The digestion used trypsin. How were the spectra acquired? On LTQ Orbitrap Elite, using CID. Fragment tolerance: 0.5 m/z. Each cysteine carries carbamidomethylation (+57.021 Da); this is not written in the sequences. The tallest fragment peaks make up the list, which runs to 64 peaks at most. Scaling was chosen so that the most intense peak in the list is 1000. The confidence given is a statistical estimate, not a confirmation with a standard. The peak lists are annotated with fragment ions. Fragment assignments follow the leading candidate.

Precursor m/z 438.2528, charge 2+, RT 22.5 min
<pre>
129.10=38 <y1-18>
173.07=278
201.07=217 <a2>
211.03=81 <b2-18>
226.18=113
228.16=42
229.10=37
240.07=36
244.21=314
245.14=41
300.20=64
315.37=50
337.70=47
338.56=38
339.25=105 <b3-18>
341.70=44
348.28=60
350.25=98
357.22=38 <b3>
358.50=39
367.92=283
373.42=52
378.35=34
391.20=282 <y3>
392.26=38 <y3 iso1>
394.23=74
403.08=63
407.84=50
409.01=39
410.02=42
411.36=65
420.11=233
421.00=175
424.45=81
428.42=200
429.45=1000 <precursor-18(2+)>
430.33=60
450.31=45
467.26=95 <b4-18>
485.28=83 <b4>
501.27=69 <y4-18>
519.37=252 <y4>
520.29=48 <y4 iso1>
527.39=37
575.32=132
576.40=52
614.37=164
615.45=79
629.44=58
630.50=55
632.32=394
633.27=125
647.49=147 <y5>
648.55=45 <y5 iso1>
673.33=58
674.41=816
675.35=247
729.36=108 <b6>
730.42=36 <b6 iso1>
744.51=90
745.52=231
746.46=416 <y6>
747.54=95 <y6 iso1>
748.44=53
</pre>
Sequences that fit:
1. EVKQMLK (35%)
2. ENFKPIK (35%)
The fragments do not clearly separate these candidates.
Measured neutral mass: 874.491 Da